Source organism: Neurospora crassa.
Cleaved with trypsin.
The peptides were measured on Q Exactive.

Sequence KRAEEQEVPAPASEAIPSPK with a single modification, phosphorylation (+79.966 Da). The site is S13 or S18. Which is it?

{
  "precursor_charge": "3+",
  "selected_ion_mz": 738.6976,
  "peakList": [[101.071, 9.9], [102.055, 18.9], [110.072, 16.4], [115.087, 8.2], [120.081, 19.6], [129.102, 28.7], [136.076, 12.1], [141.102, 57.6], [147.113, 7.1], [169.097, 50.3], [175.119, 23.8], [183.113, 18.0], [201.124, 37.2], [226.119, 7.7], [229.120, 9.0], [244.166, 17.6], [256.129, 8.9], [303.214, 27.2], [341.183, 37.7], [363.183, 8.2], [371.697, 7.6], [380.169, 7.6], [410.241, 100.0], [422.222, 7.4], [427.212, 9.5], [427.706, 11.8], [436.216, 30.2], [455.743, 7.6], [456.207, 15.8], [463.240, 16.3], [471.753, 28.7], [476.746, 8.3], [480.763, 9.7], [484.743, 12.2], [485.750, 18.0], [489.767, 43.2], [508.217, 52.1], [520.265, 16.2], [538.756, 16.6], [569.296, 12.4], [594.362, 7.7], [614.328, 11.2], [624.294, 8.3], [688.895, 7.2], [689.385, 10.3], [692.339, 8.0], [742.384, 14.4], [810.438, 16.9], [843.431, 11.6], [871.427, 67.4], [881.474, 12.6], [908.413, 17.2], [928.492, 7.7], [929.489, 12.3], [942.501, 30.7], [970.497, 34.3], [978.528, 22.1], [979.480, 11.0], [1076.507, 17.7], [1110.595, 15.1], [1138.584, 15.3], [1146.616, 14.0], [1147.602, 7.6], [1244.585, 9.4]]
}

ion(s): y4 at 508.217 and y6 at 692.339 | fits: S18 | does not fit: S13. Modified at S18: KRAEEQEVPAPASEAIPS[Phospho]PK.

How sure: 99%
Matched peaks: 101.071 (imm Q) | 102.055 (imm E) | 129.102 (y1-H2O) | 141.102 (int. PA-CO) | 147.113 (y1) | 169.097 (int. PA) | 201.124 (int. EV-CO) | 229.120 (int. EV) | 244.166 (y2) | 256.129 (int. PAS) | 363.183 (b6-NH3 2+) | 371.697 (b6 2+) | 410.241 (y4-H3PO4) | 427.212 (b7-H2O 2+) | 427.706 (b7-NH3 2+) | 436.216 (b7 2+) | 456.207 (int. PASEA) | 476.746 (b8-H2O 2+) | 485.750 (b8 2+) | 489.767 (y10-H3PO4 2+) | 508.217 (y4) | 538.756 (y10 2+) | 569.296 (int. PASEAI) | 594.362 (y6-H3PO4) | 614.328 (b5) | 692.339 (y6) | 742.384 (b6) | 810.438 (y8-H3PO4) | 843.431 (a7) | 871.427 (b7) | 881.474 (y9-H3PO4) | 908.413 (y8) | 942.501 (a8) | 970.497 (b8) | 978.528 (y10-H3PO4) | 1076.507 (y10) | 1110.595 (a10) | 1138.584 (b10) | 1146.616 (y12-H3PO4) | 1244.585 (y12)